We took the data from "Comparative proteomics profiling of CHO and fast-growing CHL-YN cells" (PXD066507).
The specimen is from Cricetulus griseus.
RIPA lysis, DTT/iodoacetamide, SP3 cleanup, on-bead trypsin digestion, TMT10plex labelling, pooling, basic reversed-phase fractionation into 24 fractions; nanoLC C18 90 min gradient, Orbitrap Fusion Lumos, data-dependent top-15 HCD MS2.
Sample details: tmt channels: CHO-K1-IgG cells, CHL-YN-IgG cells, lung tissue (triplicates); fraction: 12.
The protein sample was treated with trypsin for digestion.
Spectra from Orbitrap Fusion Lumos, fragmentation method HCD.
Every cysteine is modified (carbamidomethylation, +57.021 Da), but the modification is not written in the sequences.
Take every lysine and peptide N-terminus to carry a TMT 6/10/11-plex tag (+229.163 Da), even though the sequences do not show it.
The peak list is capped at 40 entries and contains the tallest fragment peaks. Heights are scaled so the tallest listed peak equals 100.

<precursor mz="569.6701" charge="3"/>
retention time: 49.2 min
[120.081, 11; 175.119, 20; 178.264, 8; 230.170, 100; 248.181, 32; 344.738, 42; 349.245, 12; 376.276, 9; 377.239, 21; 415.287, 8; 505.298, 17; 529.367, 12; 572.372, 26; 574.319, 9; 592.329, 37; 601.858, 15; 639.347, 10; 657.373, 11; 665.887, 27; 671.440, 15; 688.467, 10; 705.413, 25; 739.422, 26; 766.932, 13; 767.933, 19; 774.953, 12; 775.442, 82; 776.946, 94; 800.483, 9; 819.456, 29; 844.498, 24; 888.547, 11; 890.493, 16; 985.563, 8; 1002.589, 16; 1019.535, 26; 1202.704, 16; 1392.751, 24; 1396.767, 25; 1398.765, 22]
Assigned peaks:
175.12: y1
688.47: y4
344.74: y4 2+
888.55: y6
1002.59: y7
1202.70: y9
601.86: y9 2+
665.89: y10 2+
377.24: b1
505.30: b2
592.33: b3
705.41: b4
819.46: b5
890.49: b6
1019.54: b7
572.37: y3-NH3
671.44: y4-NH3
800.48: y5-NH3
985.56: y7-NH3
657.37: y10-NH3 2+
574.32: b3-H2O
349.25: a1
415.29: internal GK
120.08: F immonium
230.17: tag ion
Best match: FQSLNAEVGKR
Match probability: 99%
Monoisotopic mass: 1705.9881 Da | Share of listed intensity explained: 57% | Cleavages seen: 8 of 10 | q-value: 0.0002 | From protein: Leukocyte elastase inhibitor (Serpinb1, G3GWX6) | Measured neutral mass: 1705.988 Da